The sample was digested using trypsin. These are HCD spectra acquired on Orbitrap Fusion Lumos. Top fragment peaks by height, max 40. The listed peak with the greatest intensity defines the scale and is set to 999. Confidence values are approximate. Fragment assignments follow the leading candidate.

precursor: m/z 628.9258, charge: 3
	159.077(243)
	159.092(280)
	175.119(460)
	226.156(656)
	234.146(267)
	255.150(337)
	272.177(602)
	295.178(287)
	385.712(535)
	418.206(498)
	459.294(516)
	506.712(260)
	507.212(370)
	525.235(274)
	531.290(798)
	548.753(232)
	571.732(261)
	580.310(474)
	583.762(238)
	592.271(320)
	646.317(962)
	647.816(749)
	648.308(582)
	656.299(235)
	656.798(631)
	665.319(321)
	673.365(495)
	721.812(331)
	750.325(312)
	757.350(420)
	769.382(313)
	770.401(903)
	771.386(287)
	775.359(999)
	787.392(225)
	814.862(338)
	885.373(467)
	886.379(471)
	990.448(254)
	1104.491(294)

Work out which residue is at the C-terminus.
The residue is arginine (R).

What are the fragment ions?
175.119: y1 +R; 418.206: y3 +QD; 531.290: y4 +L; 646.317: y5 +D; 775.359: y6 +E; 990.448: y8 +SQ; 1104.491: y9 +N; 665.319: y11^2 +PK; 159.077: b2 +GT; 757.350: y6-18; 814.862: y14-98^2

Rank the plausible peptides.
GTDDS(ph)PKNSQEDLQDR
P(correct): 99%
Runners-up: none close

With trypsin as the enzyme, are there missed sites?
No cut occurred after K7, so the count is 1.

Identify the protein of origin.
Transcription elongation factor A protein-like 3 (Tceal3, Q8R0A5), residues 116 to 131 (shared; other genes: 2).